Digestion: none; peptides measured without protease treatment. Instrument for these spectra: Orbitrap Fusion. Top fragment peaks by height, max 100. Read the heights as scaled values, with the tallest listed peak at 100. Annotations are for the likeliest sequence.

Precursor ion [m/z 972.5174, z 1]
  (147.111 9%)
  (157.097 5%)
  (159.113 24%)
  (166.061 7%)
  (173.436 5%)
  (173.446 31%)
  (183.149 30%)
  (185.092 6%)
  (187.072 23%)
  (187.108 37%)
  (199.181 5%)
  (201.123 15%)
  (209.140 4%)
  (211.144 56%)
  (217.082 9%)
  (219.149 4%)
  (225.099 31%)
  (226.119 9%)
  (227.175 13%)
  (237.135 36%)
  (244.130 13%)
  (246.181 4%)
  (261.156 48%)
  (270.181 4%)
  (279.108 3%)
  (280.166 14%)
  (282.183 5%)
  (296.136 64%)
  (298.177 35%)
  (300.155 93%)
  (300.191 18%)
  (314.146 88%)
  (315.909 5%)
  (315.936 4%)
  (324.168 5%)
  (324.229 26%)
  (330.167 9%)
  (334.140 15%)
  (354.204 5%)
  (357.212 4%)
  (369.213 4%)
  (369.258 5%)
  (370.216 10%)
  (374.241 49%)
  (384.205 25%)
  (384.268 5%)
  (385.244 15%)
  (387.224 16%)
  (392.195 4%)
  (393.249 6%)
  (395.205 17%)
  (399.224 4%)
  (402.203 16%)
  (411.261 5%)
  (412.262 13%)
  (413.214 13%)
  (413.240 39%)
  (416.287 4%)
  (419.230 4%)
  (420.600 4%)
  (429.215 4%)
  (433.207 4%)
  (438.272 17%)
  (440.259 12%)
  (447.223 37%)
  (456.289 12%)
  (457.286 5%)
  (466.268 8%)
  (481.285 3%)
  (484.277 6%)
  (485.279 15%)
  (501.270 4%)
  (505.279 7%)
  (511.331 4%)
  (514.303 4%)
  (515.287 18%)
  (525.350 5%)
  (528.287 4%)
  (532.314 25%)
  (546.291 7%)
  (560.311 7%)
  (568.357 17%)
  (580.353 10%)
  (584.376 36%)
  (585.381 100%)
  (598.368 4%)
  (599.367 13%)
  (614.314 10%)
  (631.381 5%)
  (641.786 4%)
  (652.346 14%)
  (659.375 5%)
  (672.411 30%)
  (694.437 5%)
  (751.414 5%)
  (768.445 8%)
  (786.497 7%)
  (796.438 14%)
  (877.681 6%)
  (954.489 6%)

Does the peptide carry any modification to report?
No modification to report.

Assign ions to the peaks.
314.146 -> y3 | 413.214 -> y4 | 187.072 -> b2 | 300.155 -> b3 | 413.240 -> b4 | 560.311 -> b5 | 659.375 -> b6 | 796.438 -> b7 | 296.136 -> y3-H2O | 395.205 -> y4-H2O | 768.445 -> y7-H2O | 385.244 -> a4 | 532.314 -> a5 | 631.381 -> a6

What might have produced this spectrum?
  GELLFVHSA (99%)

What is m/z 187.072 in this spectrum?
The identity of the m/z 187.072 peak is b2: the first 2 residues (GE), charge 1+.

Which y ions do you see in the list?
y3 and y4.

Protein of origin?
Calpain-2 catalytic subunit (CAPN2, P17655), residues 163 to 171.

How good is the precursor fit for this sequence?
Calculated m/z: 972.5149; error: +2.6 ppm.